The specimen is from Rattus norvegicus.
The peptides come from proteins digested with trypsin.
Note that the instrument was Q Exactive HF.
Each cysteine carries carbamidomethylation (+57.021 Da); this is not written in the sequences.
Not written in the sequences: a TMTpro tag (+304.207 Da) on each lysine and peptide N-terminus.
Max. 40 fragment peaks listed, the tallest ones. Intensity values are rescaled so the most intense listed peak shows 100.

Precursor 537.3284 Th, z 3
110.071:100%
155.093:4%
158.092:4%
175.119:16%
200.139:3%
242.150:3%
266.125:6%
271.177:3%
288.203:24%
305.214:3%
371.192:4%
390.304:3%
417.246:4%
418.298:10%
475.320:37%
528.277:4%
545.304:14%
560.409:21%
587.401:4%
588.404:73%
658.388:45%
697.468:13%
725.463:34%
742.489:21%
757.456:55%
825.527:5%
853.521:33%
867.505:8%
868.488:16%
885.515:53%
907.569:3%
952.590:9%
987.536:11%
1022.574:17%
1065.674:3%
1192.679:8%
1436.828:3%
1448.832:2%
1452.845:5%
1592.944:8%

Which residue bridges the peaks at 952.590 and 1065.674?
Observed 113.084, residue mass 113.084, matched to leucine or isoleucine (L/I).

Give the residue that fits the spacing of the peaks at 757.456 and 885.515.
A residue mass of 128.059, that of glutamine (Q), matches the observed gap of 128.059.

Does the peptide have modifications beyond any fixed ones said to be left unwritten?
No, nothing to report.

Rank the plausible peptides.
LGLHQVLQELR
ID confidence: 99%

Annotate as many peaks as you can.
175.119 [y1+ +R] | 288.203 [y2+ +L] | 417.246 [y3+ +E] | 545.304 [y4+ +Q] | 658.388 [y5+ +L] | 757.456 [y6+ +V] | 885.515 [y7+ +Q] | 1022.574 [y8+ +H] | 1192.679 [y10+ +GL] | 418.298 [b1+ +L] | 475.320 [b2+ +G] | 588.404 [b3+ +L] | 725.463 [b4+ +H] | 853.521 [b5+ +Q] | 952.590 [b6+ +V] | 1065.674 [b7+ +L] | 158.092 [y1-NH3+] | 271.177 [y2-NH3+] | 528.277 [y4-NH3+] | 867.505 [y7-H2O+] | 868.488 [y7-NH3+] | 390.304 [a1+] | 560.409 [a3+] | 697.468 [a4+] | 825.527 [a5+] | 242.150 [internal LQ] | 266.125 [internal HQ] | 371.192 [internal LQE] | 110.071 [Imm-H] | 305.214 [intact tag]

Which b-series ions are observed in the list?
b1, b2, b3, b4, b5, b6 and b7.

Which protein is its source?
Protein diaphanous homolog 1 (Diaph1, F1M775), residues 341 to 351; it is shared, with other genes numbering 1.

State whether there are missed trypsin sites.
Count: 0.

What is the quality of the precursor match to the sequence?
The theoretical value, m/z 537.3285, yields a relative error of -0.2 ppm.